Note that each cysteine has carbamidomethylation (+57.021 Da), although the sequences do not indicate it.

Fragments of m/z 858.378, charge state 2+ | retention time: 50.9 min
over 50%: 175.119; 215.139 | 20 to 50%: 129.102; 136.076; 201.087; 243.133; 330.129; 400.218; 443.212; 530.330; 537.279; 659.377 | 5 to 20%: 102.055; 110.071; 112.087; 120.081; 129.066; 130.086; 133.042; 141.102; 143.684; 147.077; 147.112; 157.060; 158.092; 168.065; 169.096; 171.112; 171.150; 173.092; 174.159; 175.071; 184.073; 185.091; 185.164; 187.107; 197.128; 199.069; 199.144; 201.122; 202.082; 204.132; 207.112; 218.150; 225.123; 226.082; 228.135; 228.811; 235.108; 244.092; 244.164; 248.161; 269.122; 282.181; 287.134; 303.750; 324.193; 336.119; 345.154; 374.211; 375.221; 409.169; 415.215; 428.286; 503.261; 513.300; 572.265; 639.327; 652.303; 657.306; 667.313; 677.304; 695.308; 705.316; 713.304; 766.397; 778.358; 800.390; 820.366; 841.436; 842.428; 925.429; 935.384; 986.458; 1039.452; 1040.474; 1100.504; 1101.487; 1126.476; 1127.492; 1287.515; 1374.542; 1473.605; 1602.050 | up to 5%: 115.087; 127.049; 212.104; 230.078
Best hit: ELVSCSN(+0.98)CLDYQAR (0.80)
Neutral mass: 1714.741 Da
Marked peaks: 175.119 is y1+, 374.211 is y3+, 537.279 is y4+, 652.303 is y5+, 925.429 is y7+, 1127.492 is y9+, 1287.515 is y10+, 1374.542 is y11+, 1473.605 is y12+, 243.133 is b2+, 158.092 is y1-NH3+, 225.123 is b2-H2O+, 324.193 is b3-H2O+, 102.055 is a1+, 215.139 is a2+, 112.087 is R-NH3 immonium, 133.042 is C(cam) immonium, 136.076 is Y immonium

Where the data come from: The sample originates from Drosophila melanogaster. Sample details: extract: affinity pull-down. Digestion was done with trypsin. Instrument and fragmentation method: Q Exactive, HCD.